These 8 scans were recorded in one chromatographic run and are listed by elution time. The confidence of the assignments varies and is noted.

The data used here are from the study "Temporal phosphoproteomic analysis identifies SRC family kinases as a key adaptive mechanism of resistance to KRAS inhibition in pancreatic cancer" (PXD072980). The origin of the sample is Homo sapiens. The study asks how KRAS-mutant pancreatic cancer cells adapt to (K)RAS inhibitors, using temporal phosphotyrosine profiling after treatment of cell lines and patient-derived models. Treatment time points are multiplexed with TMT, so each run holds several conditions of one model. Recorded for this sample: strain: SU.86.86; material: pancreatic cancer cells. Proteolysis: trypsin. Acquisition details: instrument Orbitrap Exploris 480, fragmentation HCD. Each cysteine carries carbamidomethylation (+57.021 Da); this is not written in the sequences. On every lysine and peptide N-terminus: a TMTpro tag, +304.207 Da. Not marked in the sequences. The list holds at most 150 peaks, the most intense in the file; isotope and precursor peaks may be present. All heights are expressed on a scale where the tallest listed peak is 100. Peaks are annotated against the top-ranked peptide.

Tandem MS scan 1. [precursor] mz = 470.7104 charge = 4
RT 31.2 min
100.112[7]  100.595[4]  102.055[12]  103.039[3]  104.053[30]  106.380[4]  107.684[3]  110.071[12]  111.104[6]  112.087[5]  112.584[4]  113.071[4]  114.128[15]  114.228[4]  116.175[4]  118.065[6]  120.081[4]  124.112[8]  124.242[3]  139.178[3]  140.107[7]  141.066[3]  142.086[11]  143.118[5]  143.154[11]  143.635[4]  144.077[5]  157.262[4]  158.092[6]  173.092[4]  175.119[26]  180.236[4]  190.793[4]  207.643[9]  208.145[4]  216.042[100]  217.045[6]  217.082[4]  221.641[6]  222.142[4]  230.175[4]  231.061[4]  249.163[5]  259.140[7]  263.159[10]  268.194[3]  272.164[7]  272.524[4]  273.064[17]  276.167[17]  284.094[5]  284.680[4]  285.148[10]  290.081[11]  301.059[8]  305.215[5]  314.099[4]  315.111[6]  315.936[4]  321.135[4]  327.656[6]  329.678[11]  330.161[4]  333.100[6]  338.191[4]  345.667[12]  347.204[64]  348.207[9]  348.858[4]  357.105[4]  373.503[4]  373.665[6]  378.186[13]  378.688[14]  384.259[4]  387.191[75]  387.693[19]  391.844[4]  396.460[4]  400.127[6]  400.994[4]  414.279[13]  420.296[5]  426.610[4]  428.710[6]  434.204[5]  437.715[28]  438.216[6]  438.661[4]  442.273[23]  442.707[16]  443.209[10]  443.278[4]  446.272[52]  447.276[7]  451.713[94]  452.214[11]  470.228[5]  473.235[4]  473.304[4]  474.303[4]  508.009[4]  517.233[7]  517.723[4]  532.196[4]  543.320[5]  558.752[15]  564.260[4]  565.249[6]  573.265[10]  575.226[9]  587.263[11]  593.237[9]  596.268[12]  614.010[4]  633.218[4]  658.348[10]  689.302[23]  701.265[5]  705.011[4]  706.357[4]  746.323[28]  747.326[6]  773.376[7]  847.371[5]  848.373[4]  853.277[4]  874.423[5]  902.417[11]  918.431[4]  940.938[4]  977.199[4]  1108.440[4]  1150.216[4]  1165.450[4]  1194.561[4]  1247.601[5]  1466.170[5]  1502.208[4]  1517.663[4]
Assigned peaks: 102.055 = imm. E, 104.053 = imm. M, 110.071 = imm. H, 112.087 = imm. R-NH3, 158.092 = y1-NH3, 173.092 = int. AT, 175.119 = y1, 216.042 = imm. Y(ph), 217.045 = imm. Y(ph) 13C, 217.082 = int. TD, 221.641 = b1++, 231.061 = int. DD, 259.140 = y2-NH3, 263.159 = b2-H2O++, 272.164 = b2++, 273.064 = int. GY(+79.97)-CO, 276.167 = y2, 301.059 = int. GY(+79.97), 305.215 = intact tag, 329.678 = b3++, 347.204 = y3, 348.207 = y3 13C, 373.665 = y6++, 378.186 = b4-H2O++, 387.191 = b4++, 387.693 = b4++ 13C, 400.127 = int. GY(+79.97)V, 414.279 = a1, 442.273 = b1, 442.707 = b5-H2O++, 443.209 = b5-H2O++ 13C, 443.278 = b1 13C, 446.272 = y4, 447.276 = y4 13C, 451.713 = b5++, 452.214 = b5++ 13C, 517.233 = b6++, 543.320 = b2, 558.752 = b7-H2O++, 587.263 = b8-H2O++, 596.268 = b8++, 658.348 = b3, 689.302 = y5, 746.323 = y6, 747.326 = y6 13C, 773.376 = b4, 847.371 = y7, 848.373 = y7 13C, 874.423 = a5, 902.417 = b5
Proposed peptide: HTDDEMTGY(+79.97)VATR
P(correct): 99%

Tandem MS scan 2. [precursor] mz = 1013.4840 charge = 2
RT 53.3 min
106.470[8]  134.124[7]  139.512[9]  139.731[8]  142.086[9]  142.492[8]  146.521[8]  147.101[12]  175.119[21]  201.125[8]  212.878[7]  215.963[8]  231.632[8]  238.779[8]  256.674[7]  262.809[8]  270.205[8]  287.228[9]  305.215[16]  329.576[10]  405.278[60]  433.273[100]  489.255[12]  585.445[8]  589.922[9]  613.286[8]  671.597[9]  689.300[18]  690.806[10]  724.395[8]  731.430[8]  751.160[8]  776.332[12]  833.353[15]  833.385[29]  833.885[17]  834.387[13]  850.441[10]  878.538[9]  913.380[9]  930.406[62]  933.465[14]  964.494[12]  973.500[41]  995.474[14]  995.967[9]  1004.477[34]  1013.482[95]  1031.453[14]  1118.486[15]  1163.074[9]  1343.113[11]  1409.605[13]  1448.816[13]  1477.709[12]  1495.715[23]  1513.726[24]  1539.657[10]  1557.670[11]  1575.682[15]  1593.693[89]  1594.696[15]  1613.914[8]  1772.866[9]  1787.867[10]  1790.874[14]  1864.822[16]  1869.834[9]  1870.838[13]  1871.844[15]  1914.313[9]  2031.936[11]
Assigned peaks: 175.119 = y1, 305.215 = intact tag, 405.278 = a1, 433.273 = b1, 689.300 = y5, 776.332 = y6, 833.353 = y7, 913.380 = y8-NH3, 930.406 = y8, 964.494 = precursor-H3PO4++, 1004.477 = precursor-H2O++, 1013.482 = precursor++, 1031.453 = y9, 1118.486 = y10, 1409.605 = y13, 1575.682 = y15-H2O, 1593.693 = y15, 1594.696 = y15 13C
Proposed peptide: QPSGSFSTPGSATY(+79.97)VR
P(correct): 99%

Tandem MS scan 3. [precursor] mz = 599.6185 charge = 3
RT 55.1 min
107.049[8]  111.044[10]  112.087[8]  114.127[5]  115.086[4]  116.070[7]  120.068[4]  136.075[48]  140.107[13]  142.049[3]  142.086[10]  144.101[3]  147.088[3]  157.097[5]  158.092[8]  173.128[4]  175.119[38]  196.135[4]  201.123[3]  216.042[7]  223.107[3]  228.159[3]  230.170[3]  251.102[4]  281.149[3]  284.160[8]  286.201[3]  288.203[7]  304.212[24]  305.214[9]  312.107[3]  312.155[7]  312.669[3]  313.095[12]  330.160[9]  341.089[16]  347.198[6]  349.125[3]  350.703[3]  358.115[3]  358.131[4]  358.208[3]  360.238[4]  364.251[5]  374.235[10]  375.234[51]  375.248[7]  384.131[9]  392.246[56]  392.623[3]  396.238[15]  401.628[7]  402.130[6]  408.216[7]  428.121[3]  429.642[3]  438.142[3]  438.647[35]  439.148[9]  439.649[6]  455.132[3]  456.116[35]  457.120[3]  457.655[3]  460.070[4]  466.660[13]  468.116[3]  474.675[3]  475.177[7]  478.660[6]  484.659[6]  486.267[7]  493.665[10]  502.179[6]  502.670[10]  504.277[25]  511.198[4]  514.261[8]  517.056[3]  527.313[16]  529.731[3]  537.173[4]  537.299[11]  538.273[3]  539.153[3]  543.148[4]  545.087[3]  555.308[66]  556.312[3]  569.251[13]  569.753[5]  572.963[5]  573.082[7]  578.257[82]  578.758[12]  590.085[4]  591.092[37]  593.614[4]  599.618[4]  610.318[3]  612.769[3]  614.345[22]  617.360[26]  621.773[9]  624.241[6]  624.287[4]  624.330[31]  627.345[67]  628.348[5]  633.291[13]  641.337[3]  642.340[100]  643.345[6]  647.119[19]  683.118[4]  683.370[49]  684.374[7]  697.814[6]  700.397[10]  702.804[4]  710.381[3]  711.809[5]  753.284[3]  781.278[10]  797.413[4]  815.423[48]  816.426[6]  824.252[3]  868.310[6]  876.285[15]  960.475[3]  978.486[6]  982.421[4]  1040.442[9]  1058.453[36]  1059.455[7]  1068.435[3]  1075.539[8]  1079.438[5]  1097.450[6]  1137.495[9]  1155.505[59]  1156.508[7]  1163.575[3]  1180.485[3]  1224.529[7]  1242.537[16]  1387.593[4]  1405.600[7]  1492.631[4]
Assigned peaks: -
Proposed peptide: unassigned

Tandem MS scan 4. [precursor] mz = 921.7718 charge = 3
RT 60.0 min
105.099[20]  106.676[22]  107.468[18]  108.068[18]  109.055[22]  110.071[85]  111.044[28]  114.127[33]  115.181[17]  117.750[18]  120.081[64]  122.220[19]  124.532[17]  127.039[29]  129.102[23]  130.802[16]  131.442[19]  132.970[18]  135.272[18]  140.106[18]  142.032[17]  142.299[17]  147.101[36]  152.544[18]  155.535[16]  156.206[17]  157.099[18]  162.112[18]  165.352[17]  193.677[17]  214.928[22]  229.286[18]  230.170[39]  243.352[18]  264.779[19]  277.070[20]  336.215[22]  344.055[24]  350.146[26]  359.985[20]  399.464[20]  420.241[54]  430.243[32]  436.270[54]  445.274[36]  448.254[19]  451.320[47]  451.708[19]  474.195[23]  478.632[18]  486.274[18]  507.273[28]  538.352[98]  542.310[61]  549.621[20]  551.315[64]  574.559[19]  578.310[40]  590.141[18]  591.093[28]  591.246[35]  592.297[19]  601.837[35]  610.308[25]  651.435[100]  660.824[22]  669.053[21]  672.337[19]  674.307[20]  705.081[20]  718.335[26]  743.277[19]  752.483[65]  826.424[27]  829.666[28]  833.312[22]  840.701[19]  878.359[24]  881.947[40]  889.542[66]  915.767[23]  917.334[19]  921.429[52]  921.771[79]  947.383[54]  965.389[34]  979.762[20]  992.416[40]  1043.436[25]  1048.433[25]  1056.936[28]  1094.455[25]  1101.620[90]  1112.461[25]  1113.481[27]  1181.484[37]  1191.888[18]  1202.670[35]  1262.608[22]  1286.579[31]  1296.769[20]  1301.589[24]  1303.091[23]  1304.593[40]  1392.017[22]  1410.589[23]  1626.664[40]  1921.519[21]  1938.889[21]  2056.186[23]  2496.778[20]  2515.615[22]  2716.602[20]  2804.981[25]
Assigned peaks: 110.071 = imm. H, 120.081 = imm. F, 350.146 = int. PDH, 420.241 = b1, 436.270 = y5-H2O++, 445.274 = y5++, 451.320 = y1, 507.273 = b2, 538.352 = y2, 542.310 = y7-H2O++, 551.315 = y7++, 578.310 = b3, 601.837 = y8++, 651.435 = y3, 752.483 = y4, 826.424 = y13++, 878.359 = b5, 889.542 = y5, 915.767 = precursor-H2O+++, 921.771 = precursor+++, 947.383 = b6-H2O, 965.389 = b6, 1056.936 = b17++, 1094.455 = b7-H2O, 1101.620 = y7, 1112.461 = b7, 1113.481 = b18++, 1181.484 = b8-H2O, 1202.670 = y8
Proposed peptide: DSAY(+79.97)GSFSTSSSTPDHTLSK
P(correct): 99%

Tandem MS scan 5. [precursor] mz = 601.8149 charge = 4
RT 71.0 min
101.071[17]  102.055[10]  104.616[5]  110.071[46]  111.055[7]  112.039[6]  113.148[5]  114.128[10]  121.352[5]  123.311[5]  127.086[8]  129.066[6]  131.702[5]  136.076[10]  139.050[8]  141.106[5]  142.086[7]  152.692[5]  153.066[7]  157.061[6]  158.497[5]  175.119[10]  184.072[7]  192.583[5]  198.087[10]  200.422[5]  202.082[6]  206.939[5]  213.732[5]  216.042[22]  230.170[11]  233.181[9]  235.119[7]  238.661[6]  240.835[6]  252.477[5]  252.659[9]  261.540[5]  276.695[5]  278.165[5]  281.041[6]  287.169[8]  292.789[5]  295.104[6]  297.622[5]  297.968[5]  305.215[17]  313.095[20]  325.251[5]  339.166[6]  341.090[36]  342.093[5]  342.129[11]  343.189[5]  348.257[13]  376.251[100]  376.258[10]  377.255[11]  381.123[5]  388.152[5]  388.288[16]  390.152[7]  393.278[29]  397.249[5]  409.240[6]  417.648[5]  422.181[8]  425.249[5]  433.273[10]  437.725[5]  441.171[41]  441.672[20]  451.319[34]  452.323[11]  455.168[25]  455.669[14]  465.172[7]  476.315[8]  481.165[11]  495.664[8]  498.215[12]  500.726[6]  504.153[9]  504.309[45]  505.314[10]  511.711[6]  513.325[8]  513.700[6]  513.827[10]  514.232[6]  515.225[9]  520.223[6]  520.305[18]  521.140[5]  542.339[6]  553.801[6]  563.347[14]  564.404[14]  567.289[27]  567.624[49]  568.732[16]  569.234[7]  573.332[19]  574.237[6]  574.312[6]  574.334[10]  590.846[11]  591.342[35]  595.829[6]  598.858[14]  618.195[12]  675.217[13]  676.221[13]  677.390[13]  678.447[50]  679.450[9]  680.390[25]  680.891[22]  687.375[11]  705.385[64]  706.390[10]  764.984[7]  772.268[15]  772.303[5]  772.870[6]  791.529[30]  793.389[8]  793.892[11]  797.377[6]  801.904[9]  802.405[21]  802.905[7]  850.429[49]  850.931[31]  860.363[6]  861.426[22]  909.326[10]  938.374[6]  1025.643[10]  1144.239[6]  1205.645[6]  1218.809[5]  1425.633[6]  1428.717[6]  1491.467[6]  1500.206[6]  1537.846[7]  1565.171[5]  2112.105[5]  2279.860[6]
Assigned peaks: 101.071 = imm. Q, 110.071 = imm. H, 136.076 = imm. Y, 184.072 = int. SN-H2O, 202.082 = int. SN, 216.042 = imm. Y(ph), 235.119 = int. PH, 305.215 = intact tag, 313.095 = int. PY(+79.97)-CO, 341.090 = int. PY(+79.97), 342.093 = int. PY(+79.97) 13C, 348.257 = a1, 376.251 = b1, 377.255 = b1 13C, 451.319 = y1, 452.323 = y1 13C, 476.315 = a2, 504.153 = int. PY(+79.97)Y, 504.309 = b2, 505.314 = b2 13C, 513.325 = y6++, 513.827 = y6++ 13C, 521.140 = int. Y(+79.97)YN, 563.347 = a3, 564.404 = y2, 567.289 = y11+++, 567.624 = y11+++ 13C, 573.332 = b3-H2O, 574.312 = b3-NH3, 574.334 = b3-H2O 13C, 591.342 = b3, 598.858 = y8++, 618.195 = int. NPY(+79.97)Y, 675.217 = int. PY(+79.97)YNG, 677.390 = a4, 678.447 = y3, 679.450 = y3 13C, 680.390 = y9++, 680.891 = y9++ 13C, 687.375 = b4-H2O, 705.385 = b4, 706.390 = b4 13C, 772.268 = int. PY(+79.97)YNGP, 791.529 = y4, 793.389 = y10-NH3++, 793.892 = y10-NH3++ 13C, 801.904 = y10++, 850.429 = y11++, 850.931 = y11++ 13C, 1025.643 = y6
Proposed peptide: AQSNPY(+79.97)YNGPHLNLK
P(correct): 90%
Other candidates: AQSNPYY(+79.97)NGPHLNLK, probability 10%

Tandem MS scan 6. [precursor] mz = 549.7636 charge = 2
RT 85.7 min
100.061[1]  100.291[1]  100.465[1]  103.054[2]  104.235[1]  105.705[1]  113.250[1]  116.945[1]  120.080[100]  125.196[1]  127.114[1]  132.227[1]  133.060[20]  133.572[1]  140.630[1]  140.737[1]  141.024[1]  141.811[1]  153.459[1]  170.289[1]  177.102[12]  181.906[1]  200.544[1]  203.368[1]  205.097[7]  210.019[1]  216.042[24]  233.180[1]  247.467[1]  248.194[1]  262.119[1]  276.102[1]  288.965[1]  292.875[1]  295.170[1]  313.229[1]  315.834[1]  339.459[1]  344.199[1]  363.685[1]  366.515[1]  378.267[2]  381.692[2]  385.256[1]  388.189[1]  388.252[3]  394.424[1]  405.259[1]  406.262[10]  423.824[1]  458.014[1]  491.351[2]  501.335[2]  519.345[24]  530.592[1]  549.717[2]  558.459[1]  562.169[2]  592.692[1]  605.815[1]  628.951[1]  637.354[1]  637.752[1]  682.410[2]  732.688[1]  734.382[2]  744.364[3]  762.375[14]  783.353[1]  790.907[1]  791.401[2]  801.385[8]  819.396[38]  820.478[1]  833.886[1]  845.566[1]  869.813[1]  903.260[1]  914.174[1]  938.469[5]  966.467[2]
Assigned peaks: 120.080 = imm. F, 177.102 = int. GF-CO, 205.097 = int. GF, 216.042 = imm. Y(ph), 262.119 = y3-H2O, 378.267 = a1, 406.262 = b1, 491.351 = a2, 501.335 = b2-H2O, 519.345 = b2, 734.382 = a3, 744.364 = b3-H2O, 762.375 = b3, 791.401 = a4, 801.385 = b4-H2O, 819.396 = b4, 938.469 = a5, 966.467 = b5
Proposed peptide: TLY(+79.97)GFGG
P(correct): 99%

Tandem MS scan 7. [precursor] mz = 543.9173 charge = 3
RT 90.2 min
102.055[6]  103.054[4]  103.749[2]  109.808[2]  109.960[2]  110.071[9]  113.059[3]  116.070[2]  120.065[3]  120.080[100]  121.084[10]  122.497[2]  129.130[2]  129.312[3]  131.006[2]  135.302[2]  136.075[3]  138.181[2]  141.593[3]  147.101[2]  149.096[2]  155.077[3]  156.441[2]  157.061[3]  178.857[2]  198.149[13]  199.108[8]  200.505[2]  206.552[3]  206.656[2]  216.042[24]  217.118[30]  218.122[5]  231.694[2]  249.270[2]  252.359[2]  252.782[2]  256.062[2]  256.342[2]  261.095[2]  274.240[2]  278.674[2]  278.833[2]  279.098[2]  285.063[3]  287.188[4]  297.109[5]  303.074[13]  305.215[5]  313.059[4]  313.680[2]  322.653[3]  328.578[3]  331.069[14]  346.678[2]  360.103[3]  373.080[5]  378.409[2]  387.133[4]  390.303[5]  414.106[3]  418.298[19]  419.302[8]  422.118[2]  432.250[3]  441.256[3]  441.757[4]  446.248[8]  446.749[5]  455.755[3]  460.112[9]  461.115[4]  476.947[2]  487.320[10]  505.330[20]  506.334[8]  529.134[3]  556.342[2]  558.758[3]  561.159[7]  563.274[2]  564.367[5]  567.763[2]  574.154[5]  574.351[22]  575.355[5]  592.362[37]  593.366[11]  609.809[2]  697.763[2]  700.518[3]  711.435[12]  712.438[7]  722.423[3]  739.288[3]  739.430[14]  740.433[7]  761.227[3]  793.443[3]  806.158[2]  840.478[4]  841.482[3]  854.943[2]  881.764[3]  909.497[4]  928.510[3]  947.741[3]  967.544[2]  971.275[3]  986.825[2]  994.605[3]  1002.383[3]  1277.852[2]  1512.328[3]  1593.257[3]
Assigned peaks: 102.055 = y1-H2O, 120.065 = y1, 120.080 = imm. F, 121.084 = imm. F 13C, 129.130 = tag reporter, 136.075 = imm. Y, 199.108 = y2-H2O, 216.042 = imm. Y(ph), 217.118 = y2, 218.122 = y2 13C, 303.074 = int. SY(+79.97)-CO, 305.215 = intact tag, 313.059 = int. SY(+79.97)-H2O, 331.069 = int. SY(+79.97), 373.080 = int. Y(+79.97)E, 390.303 = a1, 418.298 = b1, 419.302 = b1 13C, 460.112 = int. SY(+79.97)E, 461.115 = int. SY(+79.97)E 13C, 487.320 = b2-H2O, 505.330 = b2, 506.334 = b2 13C, 561.159 = int. TSY(+79.97)E, 564.367 = a3, 574.154 = int. SY(+79.97)EN, 574.351 = b3-H2O, 575.355 = b3-H2O 13C, 592.362 = b3, 593.366 = b3 13C, 711.435 = a4, 712.438 = a4 13C, 739.430 = b4, 740.433 = b4 13C, 840.478 = b5, 841.482 = b5 13C, 909.497 = b6-H2O
Proposed peptide: LSSFTSY(+79.97)ENPT
P(correct): 80%
Other candidates: LSSFTS(+79.97)YENPT, probability 20%

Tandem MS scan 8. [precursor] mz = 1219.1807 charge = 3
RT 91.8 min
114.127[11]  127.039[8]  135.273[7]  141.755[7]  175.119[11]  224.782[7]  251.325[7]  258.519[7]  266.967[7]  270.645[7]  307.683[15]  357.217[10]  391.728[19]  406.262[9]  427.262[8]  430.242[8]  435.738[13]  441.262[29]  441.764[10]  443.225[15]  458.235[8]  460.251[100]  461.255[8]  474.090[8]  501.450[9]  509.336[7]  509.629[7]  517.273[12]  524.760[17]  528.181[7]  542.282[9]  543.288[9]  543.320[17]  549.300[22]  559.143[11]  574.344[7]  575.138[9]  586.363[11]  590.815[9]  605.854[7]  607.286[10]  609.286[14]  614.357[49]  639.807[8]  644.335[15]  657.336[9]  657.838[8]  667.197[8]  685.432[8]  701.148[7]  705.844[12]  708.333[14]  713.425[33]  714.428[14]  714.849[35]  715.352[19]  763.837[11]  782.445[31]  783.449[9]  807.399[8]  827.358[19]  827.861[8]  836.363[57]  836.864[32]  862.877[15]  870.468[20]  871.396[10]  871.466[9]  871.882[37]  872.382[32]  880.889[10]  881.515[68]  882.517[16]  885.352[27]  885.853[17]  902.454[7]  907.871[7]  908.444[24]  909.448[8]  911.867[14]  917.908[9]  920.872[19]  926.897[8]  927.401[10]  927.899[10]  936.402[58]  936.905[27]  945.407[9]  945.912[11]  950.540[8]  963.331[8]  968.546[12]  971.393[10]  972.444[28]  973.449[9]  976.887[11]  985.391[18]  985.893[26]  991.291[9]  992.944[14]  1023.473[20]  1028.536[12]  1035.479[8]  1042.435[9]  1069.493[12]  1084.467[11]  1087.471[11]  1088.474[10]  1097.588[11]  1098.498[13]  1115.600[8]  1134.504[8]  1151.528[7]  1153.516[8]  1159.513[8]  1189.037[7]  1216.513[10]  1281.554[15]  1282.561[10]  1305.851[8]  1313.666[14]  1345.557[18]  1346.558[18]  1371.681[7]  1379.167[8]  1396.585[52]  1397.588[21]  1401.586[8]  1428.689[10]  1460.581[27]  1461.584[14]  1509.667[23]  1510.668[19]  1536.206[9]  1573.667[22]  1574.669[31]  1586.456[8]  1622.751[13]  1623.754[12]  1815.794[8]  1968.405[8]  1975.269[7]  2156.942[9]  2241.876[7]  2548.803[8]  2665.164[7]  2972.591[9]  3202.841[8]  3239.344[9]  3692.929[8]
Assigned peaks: 175.119 = y1, 307.683 = b3++, 357.217 = b4++, 391.728 = b5-H3PO4++, 406.262 = b1, 441.262 = b6-H3PO4++, 441.764 = b6-H3PO4++ 13C, 443.225 = y4-NH3, 460.251 = y4, 461.255 = y4 13C, 474.090 = int. DDY(+79.97), 524.760 = b7-H2O++, 543.288 = y5-CH4SO, 543.320 = b2, 549.300 = b8-H3PO4++, 559.143 = int. DY(+79.97)AE, 575.138 = int. TDDY(+79.97), 586.363 = a3, 607.286 = y5, 614.357 = b3, 639.807 = b9-H2O++, 644.335 = y6-CH4SO, 657.336 = b10-H3PO4++, 657.838 = b10-H3PO4++ 13C, 685.432 = a4, 708.333 = y6, 713.425 = b4, 714.428 = b4 13C, 714.849 = b11-H3PO4++, 715.352 = b11-H3PO4++ 13C, 763.837 = b11++, 782.445 = b5-H3PO4, 783.449 = b5-H3PO4 13C, 807.399 = y7-CH4SO, 836.363 = b12-H3PO4++, 836.864 = b12-H3PO4++ 13C, 871.396 = y7, 871.882 = b13-H3PO4++, 872.382 = b13-H3PO4++ 13C, 881.515 = b6-H3PO4, 882.517 = b6-H3PO4 13C, 885.352 = b12++, 885.853 = b12++ 13C, 908.444 = y8-CH4SO, 909.448 = y8-CH4SO 13C, 911.867 = b13-H2O++, 920.872 = b13++, 936.402 = b14-H3PO4++, 936.905 = b14-H3PO4++ 13C, 968.546 = b7-H3PO4, 972.444 = y8, 973.449 = y8 13C, 985.391 = b14++, 985.893 = b14++ 13C, 992.944 = b15-H3PO4++, 1023.473 = y9-CH4SO, 1087.471 = y9, 1088.474 = y9 13C, 1097.588 = b8-H3PO4, 1216.513 = y10, 1281.554 = y11-CH4SO, 1282.561 = y11-CH4SO 13C, 1313.666 = b10-H3PO4, 1345.557 = y11, 1346.558 = y11 13C, 1396.585 = y12-CH4SO, 1397.588 = y12-CH4SO 13C, 1428.689 = b11-H3PO4, 1460.581 = y12, 1461.584 = y12 13C, 1509.667 = y13-CH4SO, 1510.668 = y13-CH4SO 13C, 1573.667 = y13, 1574.669 = y13 13C, 1622.751 = y14-CH4SO, 1623.754 = y14-CH4SO 13C, 1815.794 = y15
Proposed peptide: THAVS(+79.97)VSETDDY(+79.97)AEIIDEEDTYTM(+15.99)PSTR
P(correct): 99%